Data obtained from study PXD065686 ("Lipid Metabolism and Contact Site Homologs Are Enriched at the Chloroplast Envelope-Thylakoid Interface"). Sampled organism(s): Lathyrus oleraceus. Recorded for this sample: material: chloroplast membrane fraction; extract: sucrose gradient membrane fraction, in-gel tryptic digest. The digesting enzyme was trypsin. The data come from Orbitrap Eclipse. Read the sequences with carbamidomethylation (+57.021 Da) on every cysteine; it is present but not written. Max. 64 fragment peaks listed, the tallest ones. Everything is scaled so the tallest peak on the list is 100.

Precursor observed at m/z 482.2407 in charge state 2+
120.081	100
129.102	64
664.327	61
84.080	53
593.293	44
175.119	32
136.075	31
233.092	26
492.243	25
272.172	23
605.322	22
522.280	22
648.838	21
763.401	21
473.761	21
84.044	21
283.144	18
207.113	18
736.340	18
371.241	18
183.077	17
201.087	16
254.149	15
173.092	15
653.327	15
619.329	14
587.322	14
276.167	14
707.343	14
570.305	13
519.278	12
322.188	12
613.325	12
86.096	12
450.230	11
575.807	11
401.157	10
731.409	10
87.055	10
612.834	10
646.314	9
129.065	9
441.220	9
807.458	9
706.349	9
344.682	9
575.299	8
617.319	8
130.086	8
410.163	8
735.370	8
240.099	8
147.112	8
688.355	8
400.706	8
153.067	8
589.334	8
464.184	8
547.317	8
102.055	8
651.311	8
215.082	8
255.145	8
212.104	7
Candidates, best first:
- EAVATSETR, 99%
Modified residues: none | Elemental formula: C38H66N12O17 | Precursor mass error: -0.0 ppm | Share of listed intensity explained: 25% | Bonds covered: 6 of 8 | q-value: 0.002 | Source protein: Uncharacterized protein (KIW84_074098, A0A9D4VSV0) | Position in protein: 988-996 | Protein's organism: Pisum sativum | Neutral mass: 962.467 Da | Order not fixed by the main ion series: E1-A2, S6-E7
Annotation: 175.119 = y1, 276.167 = y2, 492.243 = y4, 593.293 = y5, 664.327 = y6, 763.401 = y7, 201.087 = b2, 646.314 = y6-18, 183.077 = b2-18, 102.055 = a1, 173.092 = a2, 84.044 = imm(E-18)